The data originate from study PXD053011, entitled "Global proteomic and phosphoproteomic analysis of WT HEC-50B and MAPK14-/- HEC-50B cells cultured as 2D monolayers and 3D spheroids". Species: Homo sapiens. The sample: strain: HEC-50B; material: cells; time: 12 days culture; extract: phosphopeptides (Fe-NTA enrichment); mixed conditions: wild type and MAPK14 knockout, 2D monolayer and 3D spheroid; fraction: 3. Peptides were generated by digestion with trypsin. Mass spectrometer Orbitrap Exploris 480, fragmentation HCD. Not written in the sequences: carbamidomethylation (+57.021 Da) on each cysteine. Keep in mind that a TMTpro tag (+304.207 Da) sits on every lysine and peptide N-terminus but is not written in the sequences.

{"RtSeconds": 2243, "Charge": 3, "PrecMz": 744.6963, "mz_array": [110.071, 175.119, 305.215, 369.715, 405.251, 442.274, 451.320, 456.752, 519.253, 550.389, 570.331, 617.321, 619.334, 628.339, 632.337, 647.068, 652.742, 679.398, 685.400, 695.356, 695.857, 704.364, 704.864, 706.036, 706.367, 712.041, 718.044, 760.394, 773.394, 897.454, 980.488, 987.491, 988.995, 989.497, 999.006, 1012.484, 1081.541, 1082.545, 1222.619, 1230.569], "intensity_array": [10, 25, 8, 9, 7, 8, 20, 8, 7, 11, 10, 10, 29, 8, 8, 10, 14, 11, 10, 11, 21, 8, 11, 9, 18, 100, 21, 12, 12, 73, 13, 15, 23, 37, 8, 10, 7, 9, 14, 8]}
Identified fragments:
175.119,y1
519.253,y4
632.337,y5
760.394,y6
897.454,y7
1012.484,y8
1222.619,y10
456.752,b7-H3PO4++
619.334,b10-H3PO4++
712.041,precursor-H3PO4+++
110.071,imm H
305.215,tag ion
Proposed peptide: GS(ph)RGPGNPLDHQITNER
Reliability: probable, 90%
PTMs: phosphorylation on S2
Chemical formula: C83[13C]7H148N29[15N]2O33P
Calculated monoisotopic mass: 2231.0769 Da
Mass error: -4.4 ppm
Backbone bonds with an ion: 7 of 16
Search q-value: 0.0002
Source protein: Melanoma inhibitory activity protein 2 (MIA2, Q96PC5)
Protein positions: 1166-1182
Species: Homo sapiens
Order not shown by the fragments: G1-N7, P8-L9, T14-E16